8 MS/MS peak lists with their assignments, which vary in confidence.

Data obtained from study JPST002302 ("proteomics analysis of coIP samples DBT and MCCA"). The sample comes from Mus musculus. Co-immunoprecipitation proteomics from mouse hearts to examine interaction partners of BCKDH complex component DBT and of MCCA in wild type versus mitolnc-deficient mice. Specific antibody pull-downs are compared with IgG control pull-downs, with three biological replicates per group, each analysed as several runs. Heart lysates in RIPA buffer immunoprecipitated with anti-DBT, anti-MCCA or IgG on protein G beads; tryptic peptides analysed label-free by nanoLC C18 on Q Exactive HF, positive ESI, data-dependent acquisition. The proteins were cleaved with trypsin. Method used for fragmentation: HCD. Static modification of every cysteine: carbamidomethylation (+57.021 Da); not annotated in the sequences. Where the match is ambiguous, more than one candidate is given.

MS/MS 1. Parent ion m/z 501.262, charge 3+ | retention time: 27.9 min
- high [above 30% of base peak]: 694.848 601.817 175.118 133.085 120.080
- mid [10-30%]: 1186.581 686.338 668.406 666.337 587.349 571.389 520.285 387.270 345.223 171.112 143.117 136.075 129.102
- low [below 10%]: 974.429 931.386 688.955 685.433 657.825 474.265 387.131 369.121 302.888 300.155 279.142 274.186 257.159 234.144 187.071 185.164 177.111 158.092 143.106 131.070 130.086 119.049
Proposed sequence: not identified

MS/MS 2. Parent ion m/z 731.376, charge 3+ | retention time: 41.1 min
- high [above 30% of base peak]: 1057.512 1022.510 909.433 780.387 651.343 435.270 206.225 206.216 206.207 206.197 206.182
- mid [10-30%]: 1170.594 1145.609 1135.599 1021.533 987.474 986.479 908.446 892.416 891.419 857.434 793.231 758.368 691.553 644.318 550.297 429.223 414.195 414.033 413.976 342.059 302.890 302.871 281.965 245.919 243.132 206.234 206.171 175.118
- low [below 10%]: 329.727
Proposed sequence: KSDLEANVEALIQ(+0.98)ETDFLR
Match confidence: 95%
Modified residues: deamidation on Q13
Theoretical neutral mass: 2191.1008 Da
Peak labels: 175.118 y1 | 243.132 LE internal | 414.195 EANV internal | 429.223 b8++ | 435.270 y3 | 550.297 y4 | 644.318 b6 | 651.343 y5 | 758.368 b7 | 780.387 y6 | 857.434 b8 | 891.419 y7-H2O | 909.433 y7 | 986.479 b9 | 1022.510 y8 | 1057.512 b10 | 1135.599 y9 | 1170.594 b11

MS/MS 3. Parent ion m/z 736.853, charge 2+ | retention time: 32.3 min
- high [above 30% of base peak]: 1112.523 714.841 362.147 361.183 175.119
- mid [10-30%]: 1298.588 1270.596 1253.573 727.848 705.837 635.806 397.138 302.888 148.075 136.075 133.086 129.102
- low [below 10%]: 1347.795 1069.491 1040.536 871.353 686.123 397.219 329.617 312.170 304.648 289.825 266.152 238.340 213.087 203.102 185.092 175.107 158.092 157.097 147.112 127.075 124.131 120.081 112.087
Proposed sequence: unknown

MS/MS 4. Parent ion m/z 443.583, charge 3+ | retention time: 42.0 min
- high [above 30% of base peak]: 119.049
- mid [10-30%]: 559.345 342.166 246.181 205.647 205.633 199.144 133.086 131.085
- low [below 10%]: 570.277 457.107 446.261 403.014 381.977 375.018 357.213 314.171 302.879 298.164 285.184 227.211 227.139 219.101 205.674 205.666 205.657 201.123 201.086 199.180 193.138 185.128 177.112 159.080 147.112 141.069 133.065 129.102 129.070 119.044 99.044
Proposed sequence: (+26.02)-SLDLDSIIAEVK
Match confidence: 85%
Competing matches: something else, probability 15%
Modified residues: an acetaldehyde adduct on the N-terminus
Theoretical neutral mass: 1327.7235 Da
Peak labels: 129.102 y1-H2O | 147.112 y1 | 199.144 a2 | 227.139 b2 | 246.181 y2 | 314.171 a3 | 342.166 b3 | 357.213 y3-H2O | 446.261 y4 | 559.345 y5 | 570.277 b5

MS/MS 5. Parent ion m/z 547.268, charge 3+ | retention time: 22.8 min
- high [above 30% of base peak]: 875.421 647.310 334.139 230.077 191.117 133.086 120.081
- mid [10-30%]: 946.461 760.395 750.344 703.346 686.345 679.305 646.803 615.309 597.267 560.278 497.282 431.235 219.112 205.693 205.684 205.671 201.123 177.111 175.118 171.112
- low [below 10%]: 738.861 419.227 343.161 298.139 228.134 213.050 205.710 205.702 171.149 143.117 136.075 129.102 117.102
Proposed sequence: unidentified

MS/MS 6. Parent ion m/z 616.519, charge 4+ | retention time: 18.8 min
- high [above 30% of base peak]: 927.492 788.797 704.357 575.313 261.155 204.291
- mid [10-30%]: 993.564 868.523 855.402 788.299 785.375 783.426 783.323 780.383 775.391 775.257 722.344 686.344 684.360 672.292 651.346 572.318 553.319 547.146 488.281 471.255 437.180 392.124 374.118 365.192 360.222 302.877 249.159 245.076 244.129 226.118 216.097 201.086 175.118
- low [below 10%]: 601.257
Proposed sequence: VQHELDEAEERADIAESQVNK, carrying an iron(III) ion in place of three protons (+52.911 Da) at an undetermined site
Match confidence: 90%
Peak labels: 244.129 y2-NH3 | 261.155 y2 | 360.222 y3 | 365.192 b3 | 471.255 y4-NH3 | 488.281 y4 | 547.146 b4 | 575.313 y5 | 686.344 y6-H2O | 704.357 y6 | 775.257 b6 | 775.391 y7 | 780.383 y14++ | 788.299 b13++

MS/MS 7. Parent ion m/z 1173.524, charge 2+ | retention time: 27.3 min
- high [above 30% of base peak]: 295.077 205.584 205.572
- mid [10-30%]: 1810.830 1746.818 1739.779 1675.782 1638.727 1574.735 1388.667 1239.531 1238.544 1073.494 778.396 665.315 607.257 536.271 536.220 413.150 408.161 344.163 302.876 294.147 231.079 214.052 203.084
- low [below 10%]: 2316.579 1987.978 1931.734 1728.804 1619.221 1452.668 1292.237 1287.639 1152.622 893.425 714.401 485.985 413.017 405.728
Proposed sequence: M(+31.99)MLQATGETITEDDIEELM(+15.99)K
Match confidence: 45%
Competing matches: MM(+31.99)LQATGETITEDDIEELM(+15.99)K, probability 40%
The site of the modification is ambiguous.
Source protein: Troponin C, slow skeletal and cardiac muscles (Tnnc1, P19123)
Peak labels for the first candidate: 294.147 y2 | 295.077 b2 | 408.161 b3 | 536.220 b4 | 536.271 y4 | 607.257 b5 | 665.315 y5 | 714.401 y6-CH4SO | 778.396 y6 | 893.425 y7 | 1073.494 y9-CH4SO | 1238.544 y10 | 1388.667 y12-CH4SO | 1452.668 y12 | 1574.735 y14-CH4SO | 1638.727 y14 | 1675.782 y15-CH4SO | 1739.779 y15 | 1746.818 y16-CH4SO | 1810.830 y16

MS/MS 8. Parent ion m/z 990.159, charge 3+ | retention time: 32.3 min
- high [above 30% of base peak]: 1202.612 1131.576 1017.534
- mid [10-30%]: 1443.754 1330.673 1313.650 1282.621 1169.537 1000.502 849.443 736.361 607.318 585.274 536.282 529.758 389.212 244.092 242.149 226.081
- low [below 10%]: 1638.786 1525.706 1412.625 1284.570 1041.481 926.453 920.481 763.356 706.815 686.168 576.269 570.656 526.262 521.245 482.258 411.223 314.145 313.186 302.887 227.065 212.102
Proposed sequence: ENPNAN(+0.98)KGTLEDQIIQANPALEAFGNAK
Match confidence: 45%
Competing matches: ENPN(+0.98)ANKGTLEDQIIQANPALEAFGNAK, probability 45%
The site of the modification is ambiguous.
Source protein: Myosin-6 (Myh6, Q02566)
Peak labels for the first candidate: 212.102 NP internal | 226.081 b2-H2O | 227.065 b2-NH3 | 242.149 QI internal | 244.092 b2 | 313.186 IQA internal | 314.145 QAN internal | 389.212 y4 | 411.223 PALE internal | 482.258 PALEA internal | 526.262 PNAN(+0.98)K internal | 536.282 y5 | 576.269 b11-H2O++ | 585.274 b11++ | 607.318 y6 | 706.815 b13++ | 736.361 y7 | 763.356 b14++ | 849.443 y8 | 920.481 y9 | 1000.502 y10-NH3 | 1017.534 y10 | 1131.576 y11 | 1169.537 b11 | 1202.612 y12 | 1284.570 b12 | 1313.650 y13-NH3 | 1330.673 y13 | 1412.625 b13 | 1443.754 y14 | 1525.706 b14 | 1638.786 b15